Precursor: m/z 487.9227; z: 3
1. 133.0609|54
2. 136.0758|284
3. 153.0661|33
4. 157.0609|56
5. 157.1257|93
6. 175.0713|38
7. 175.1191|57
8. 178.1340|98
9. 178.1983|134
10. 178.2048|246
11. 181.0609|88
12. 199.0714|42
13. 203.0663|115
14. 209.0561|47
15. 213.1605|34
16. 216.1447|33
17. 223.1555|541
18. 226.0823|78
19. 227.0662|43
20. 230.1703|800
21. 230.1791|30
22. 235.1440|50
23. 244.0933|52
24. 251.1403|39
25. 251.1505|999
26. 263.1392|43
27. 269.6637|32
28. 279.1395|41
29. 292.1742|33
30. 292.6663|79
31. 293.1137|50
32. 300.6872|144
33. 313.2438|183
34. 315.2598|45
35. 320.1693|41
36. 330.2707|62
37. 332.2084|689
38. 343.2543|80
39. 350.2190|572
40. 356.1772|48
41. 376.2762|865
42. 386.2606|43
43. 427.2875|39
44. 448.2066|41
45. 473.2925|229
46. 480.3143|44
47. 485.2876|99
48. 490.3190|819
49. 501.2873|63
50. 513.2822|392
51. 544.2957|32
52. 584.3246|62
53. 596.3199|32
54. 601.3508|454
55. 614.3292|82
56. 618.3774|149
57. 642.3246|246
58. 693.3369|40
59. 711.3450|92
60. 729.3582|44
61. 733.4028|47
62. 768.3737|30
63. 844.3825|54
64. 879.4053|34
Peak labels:
| m/z | ion |
|---|---|
| 136.0758 | imm Y |
| 175.0713 | internal SD-CO |
| 203.0663 | internal SD |
| 213.1605 | internal LV |
| 223.1555 | a2+ |
| 230.1703 | cleaved tag |
| 235.1440 | internal VY-CO |
| 244.0933 | internal DQ |
| 251.1505 | b2+ |
| 263.1392 | internal VY |
| 293.1137 | internal YE |
| 332.2084 | b3-H2O+ |
| 350.2190 | b3+ |
| 356.1772 | b6-H2O++ |
| 376.2762 | y1+ |
| 473.2925 | y2-NH3+ |
| 485.2876 | a4+ |
| 490.3190 | y2+ |
| 513.2822 | b4+ |
| 601.3508 | y3-NH3+ |
| 614.3292 | a5+ |
| 618.3774 | y3+ |
| 642.3246 | b5+ |
| 711.3450 | b6-H2O+ |
| 729.3582 | b6+ |
| 733.4028 | y4+ |
| 844.3825 | b7+ |
Assignment: HLVYESDQNK[TMT6plex] (near certain, 99%)
Mods: a TMT 6/10/11-plex tag on K10; Monoisotopic mass: 1460.7462 Da; Share of listed intensity explained: 77%; Source protein: Calumenin (Calu, O35887); Protein positions: 272-281; Taxon: Mus musculus; Neutral mass: 1460.746 Da

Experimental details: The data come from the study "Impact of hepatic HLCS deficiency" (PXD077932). The sample was prepared from Mus musculus. Conditions of this sample: run type: fraction series; material: liver; genotype: Hlcs floxed; time: 24 h fasted; tmt mix: eGFP-injected control and iCre-injected Hlcs liver knockout; fraction: 7. The sample was digested using trypsin. MS/MS on Orbitrap Fusion Lumos, fragmentation by HCD.